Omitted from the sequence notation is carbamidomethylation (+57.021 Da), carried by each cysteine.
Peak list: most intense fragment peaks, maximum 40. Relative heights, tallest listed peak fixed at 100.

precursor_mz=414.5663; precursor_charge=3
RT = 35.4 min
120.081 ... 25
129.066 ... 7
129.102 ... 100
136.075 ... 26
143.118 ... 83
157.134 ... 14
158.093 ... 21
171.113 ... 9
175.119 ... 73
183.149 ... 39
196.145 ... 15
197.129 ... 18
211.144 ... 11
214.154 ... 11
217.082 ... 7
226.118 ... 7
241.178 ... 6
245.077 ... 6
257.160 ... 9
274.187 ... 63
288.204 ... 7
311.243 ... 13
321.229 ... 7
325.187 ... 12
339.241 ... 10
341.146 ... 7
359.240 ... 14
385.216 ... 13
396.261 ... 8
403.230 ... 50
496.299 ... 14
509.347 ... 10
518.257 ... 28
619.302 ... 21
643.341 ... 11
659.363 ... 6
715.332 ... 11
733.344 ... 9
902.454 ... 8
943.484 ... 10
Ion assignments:
| m/z | ion |
|---|---|
| 175.119 | y1 +R |
| 274.187 | y2 +V |
| 403.230 | y3 +E |
| 518.257 | y4 +D |
| 619.302 | y5 +T |
| 733.344 | y6 +N |
| 943.484 | y8 +PI |
| 171.113 | b2 +GL |
| 396.261 | b4 +KP |
| 509.347 | b5 +I |
| 158.093 | y1-NH3 |
| 257.160 | y2-NH3 |
| 385.216 | y3-H2O |
| 715.332 | y6-H2O |
| 143.118 | a2 |
| 183.149 | int. PI-CO |
| 211.144 | int. PI |
| 217.082 | int. TD |
| 245.077 | int. DE |
| 325.187 | int. PIN |
| 339.241 | int. LKP |
Candidates: {"GLKPINTDEVR": 0.99}
Monoisotopic mass: 1240.6776 Da | Matched intensity: 61%

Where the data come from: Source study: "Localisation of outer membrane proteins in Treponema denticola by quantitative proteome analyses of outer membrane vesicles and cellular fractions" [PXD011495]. Taxon: Treponema denticola ATCC 35405. Recorded for this sample: strain: ATCC 35405. The digestion used trypsin. Mass spectrometer used: Q Exactive.